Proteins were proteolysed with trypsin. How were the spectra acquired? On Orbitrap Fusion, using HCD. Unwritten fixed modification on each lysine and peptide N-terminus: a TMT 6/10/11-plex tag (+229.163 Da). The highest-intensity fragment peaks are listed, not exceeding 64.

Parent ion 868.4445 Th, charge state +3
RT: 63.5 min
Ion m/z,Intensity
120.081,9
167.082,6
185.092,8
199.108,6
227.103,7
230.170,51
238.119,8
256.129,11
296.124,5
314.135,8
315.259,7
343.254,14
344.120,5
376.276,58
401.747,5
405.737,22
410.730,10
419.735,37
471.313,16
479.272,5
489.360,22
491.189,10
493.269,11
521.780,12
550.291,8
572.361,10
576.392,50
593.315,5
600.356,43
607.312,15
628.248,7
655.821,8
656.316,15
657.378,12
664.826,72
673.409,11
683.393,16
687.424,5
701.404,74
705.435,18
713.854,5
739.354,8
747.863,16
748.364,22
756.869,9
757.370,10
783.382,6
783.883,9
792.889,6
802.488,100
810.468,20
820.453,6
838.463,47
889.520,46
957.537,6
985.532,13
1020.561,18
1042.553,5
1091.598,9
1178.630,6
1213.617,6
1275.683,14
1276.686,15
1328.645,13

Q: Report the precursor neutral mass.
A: 2602.312 Da; that is (m/z − 1.00728) times 3.

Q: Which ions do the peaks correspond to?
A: 376.276: y1 +K, 489.360: y2 +L, 576.392: y3 +S, 705.435: y4 +E, 802.488: y5 +P, 401.747: y5²⁺, 889.520: y6 +S, 1020.561: y7 +M, 1091.598: y8 +A, 1178.630: y9 +S, 1275.683: y10 +P, 343.254: b1 +L, 471.313: b2 +Q, 600.356: b3 +E, 701.404: b4 +T, 838.463: b5 +H, 419.735: b5²⁺, 985.532: b6 +F, 493.269: b6²⁺, 1042.553: b7 +G, 521.780: b7²⁺, 550.291: b8²⁺ +G, 1213.617: b9 +N, 607.312: b9²⁺, 1328.645: b10 +D, 664.826: b10²⁺, 756.869: b12²⁺ +PS, 687.424: y4-H2O, 683.393: b4-H2O, 820.453: b5-H2O, 410.730: b5-H2O²⁺, 655.821: b10-H2O²⁺, 656.316: b10-NH3²⁺, 747.863: b12-H2O²⁺, 783.382: b13-H2O²⁺, 315.259: a1, 572.361: a3, 673.409: a4, 810.468: a5, 957.537: a6, 167.082: int(PS-H2O), 185.092: int(PS), 199.108: int(PE-CO), 227.103: int(PE), 238.119: int(PSA-H2O), 256.129: int(PSA), 296.124: int(SPE-H2O), 314.135: int(SPE), 344.120: int(GGND), 120.081: imm(F), 230.170: cleaved tag, 748.364: b12-H2O²⁺ M+1, 757.370: b12²⁺ M+1, 783.883: b13-H2O²⁺ M+1, 1276.686: y10 M+1

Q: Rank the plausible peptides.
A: LQETHFGGNDPSAMSPESLK
P(correct): 0.99

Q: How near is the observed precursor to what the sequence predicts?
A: The mass error is +0.5 ppm, as the calculated m/z is 868.4440.

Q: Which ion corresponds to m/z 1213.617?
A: The signal at m/z 1213.617 corresponds to b9, namely the first 9 residues (LQETHFGGN), charge 1+.

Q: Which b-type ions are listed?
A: b1, b2, b3, b4, b5, b6, b7, b8, b9, b10 and b12.

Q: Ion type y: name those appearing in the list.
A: y1, y2, y3, y4, y5, y6, y7, y8, y9 and y10.